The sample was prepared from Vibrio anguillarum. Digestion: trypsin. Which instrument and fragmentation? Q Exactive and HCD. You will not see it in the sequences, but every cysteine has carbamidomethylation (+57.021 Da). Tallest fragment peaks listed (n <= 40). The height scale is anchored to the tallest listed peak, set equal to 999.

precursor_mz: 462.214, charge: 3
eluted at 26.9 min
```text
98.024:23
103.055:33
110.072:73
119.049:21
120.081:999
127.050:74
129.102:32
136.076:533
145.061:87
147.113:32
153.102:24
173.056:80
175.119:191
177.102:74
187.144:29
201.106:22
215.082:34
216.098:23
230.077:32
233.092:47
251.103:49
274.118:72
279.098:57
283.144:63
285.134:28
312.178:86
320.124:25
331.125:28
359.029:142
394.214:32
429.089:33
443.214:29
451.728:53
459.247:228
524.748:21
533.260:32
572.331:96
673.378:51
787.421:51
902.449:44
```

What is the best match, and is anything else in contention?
{"DGFYDNTLFHR": "99%"}

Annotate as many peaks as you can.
{"y(1)": 175.12, "y(2)": 312.18, "y(3)": 459.25, "y(4)": 572.33, "y(5)": 673.38, "y(6)": 787.42, "y(6)++": 394.21, "y(7)": 902.45, "y(7)++": 451.73, "y(8)++": 533.26, "b(2)": 173.06, "b(3)": 320.12, "y(7)-NH3++": 443.21, "y(8)-NH3++": 524.75, "a(2)": 145.06, "internal-NT": 216.10, "internal-DN": 230.08, "internal-YD-CO": 251.10, "internal-YD": 279.10, "internal-FH": 285.13, "internal-DNT": 331.13, "H immonium": 110.07, "F immonium": 120.08, "Y immonium": 136.08}